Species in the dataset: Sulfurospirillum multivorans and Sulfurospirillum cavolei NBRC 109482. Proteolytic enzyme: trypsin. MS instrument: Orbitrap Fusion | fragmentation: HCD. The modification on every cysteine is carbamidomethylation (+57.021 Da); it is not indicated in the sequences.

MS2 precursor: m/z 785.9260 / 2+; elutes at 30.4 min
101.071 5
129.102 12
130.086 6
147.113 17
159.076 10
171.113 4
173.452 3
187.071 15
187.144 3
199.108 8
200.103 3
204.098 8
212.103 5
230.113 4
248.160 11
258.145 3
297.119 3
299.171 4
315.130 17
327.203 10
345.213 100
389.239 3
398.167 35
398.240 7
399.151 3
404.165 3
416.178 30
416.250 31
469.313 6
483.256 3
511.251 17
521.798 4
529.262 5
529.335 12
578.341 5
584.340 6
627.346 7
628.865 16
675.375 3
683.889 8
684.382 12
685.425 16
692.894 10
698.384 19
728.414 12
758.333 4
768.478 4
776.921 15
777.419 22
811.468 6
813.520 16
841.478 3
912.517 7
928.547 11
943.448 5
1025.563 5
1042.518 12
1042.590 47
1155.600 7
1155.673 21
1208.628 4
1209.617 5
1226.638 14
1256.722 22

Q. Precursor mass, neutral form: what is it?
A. 1569.837 Da, i.e. (m/z − 1.00728) × 2.

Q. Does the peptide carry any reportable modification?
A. No modifications to list.

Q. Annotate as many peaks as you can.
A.
y1 +K: 147.113
y2 +T: 248.160
y3 +P: 345.213
y4 +A: 416.250
y5 +L: 529.335
y7 +GV: 685.425
y8 +K: 813.520
y9 +D: 928.547
y10 +N: 1042.590
y10 2+: 521.798
y11 +I: 1155.673
y11 2+: 578.341
y12 +T: 1256.722
y12 2+: 628.865
y13 2+ +Q: 692.894
y14 2+ +A: 728.414
b2 +DA: 187.071
b3 +Q: 315.130
b4 +T: 416.178
b5 +I: 529.262
b7 +ND: 758.333
b9 +KG: 943.448
b10 +V: 1042.518
b11 +L: 1155.600
b12 +A: 1226.638
y1-H2O: 129.102
y1-NH3: 130.086
y3-H2O: 327.203
y4-H2O: 398.240
y10-NH3: 1025.563
y13-H2O 2+: 683.889
y13-NH3 2+: 684.382
b3-H2O: 297.119
b4-H2O: 398.167
b4-NH3: 399.151
b5-H2O: 511.251
b12-H2O: 1208.628
b12-NH3: 1209.617
a2: 159.076
precursor-H2O 2+: 776.921
precursor-NH3 2+: 777.419
int PT-CO: 171.113
int PT: 199.108
int AQ: 200.103
int QT-H2O: 212.103
int QT: 230.113
Imm-Q: 101.071

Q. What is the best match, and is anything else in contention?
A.
1. DAQTINDKGVLAPTK, 99%

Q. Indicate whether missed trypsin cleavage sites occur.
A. 1 skipped, after K8.

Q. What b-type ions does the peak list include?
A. b2, b3, b4, b5, b7, b9, b10, b11 and b12.